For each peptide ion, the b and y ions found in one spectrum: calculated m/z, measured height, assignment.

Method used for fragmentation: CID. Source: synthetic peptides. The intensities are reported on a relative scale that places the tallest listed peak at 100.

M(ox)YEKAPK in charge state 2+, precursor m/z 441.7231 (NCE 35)
```text
(736.333, 50) b6
(735.404, 40) y6
(639.281, 100) b5
(572.340, 100) y5
(568.244, 60) b4
(368.205, 70) y6(2+)
(320.144, 20) b5(2+)
(315.203, 50) y3
(311.106, 60) b2
(284.625, 10) b4(2+)
(244.166, 100) y2
(147.113, 30) y1
```

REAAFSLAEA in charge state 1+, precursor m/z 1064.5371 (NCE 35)
```text
(975.489, 100) b9
(846.447, 22) b8
(775.410, 7) b7
(662.326, 6) b6
(575.294, 2) b5
(490.251, 1) y5
(428.225, 3) b4
(357.188, 2) b3
```

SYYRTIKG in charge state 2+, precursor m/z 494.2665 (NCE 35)
```text
(784.399, 100) b6
(737.430, 42) y6
(671.315, 7) b5
(574.367, 9) y5
(570.267, 6) b4
(456.751, 6) b7(2+)
(450.751, 7) y7(2+)
(418.266, 2) y4
(369.219, 14) y6(2+)
(336.161, 4) b5(2+)
(317.218, 2) y3
(251.103, 12) b2
(204.134, 16) y2
```

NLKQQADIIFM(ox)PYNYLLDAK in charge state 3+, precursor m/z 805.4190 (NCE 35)
```text
(1503.755, 1) y12
(1390.671, 13) y11
(1318.682, 9) b11
(1243.603, 20) y10
(1171.647, 13) b10
(1150.603, 5) y19(2+)
(1134.572, 9) b19(2+)
(1099.054, 14) b18(2+)
(1096.567, 100) y9
(1094.061, 20) y18(2+)
(1041.540, 19) b17(2+)
(1030.014, 9) y17(2+)
(1024.579, 31) b9
(999.515, 9) y8
(984.998, 22) b16(2+)
(965.985, 12) y16(2+)
(928.456, 22) b15(2+)
(911.495, 33) b8
(901.955, 11) y15(2+)
(866.437, 9) y14(2+)
(846.924, 10) b14(2+)
(836.451, 12) y7
(808.923, 1) y13(2+)
(798.410, 1) b7
(789.903, 16) b13(2+)
(752.381, 29) y12(2+)
(722.408, 12) y6
(708.371, 16) b12(2+)
(695.839, 81) y11(2+)
(683.383, 14) b6
(659.845, 57) b11(2+)
(622.305, 28) y10(2+)
(612.346, 8) b5
(586.327, 19) b10(2+)
(559.345, 11) y5
(548.787, 26) y9(2+)
(512.793, 12) b9(2+)
(500.261, 2) y8(2+)
(484.288, 6) b4
(456.251, 7) b8(2+)
(446.261, 12) y4
(418.729, 3) y7(2+)
(399.709, 3) b7(2+)
(361.708, 2) y6(2+)
(356.229, 7) b3
(342.195, 2) b6(2+)
(333.177, 5) y3
(242.648, 6) b4(2+)
```